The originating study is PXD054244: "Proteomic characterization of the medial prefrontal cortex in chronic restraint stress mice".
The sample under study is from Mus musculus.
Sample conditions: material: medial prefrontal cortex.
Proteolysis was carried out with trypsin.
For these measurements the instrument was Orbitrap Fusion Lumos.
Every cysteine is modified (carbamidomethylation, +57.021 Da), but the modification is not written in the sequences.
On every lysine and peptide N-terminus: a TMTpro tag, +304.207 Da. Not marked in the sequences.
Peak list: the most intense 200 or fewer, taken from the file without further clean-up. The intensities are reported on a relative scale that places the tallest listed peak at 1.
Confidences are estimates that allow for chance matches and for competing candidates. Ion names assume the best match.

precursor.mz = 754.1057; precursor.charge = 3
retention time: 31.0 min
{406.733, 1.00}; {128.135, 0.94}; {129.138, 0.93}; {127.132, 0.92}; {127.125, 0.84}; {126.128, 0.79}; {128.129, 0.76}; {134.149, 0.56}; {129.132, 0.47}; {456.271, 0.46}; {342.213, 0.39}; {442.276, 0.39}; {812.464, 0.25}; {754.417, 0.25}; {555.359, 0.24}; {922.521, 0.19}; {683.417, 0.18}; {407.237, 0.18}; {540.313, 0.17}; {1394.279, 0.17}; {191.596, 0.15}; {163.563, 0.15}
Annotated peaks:
- 126.128: reporter
- 127.125: reporter
- 127.132: reporter
- 128.129: reporter
- 128.135: reporter
- 129.132: reporter
- 129.138: reporter
- 134.149: reporter
- 342.213: b3++
- 406.733: b4++
- 407.237: b4++ isotope
- 442.276: b1
- 456.271: b5++
- 540.313: b7-H2O++
- 555.359: b2
- 683.417: b3
- 812.464: b4
- 922.521: y5
Best hit: HIQEVVSLQTQQNK
ID confidence: fairly high
Mods: only the fixed ones | Elemental formula: C86[13C]14H168N24[15N]4O30 | Error: +5.3 ppm | Share of listed intensity explained: 93% | Cleavages seen: 6 of 13 | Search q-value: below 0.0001 | Source protein: Serine/threonine-protein kinase WNK3 (Wnk3, Q80XP9) | Stretches of unproven order: V6-Q9, T10-K14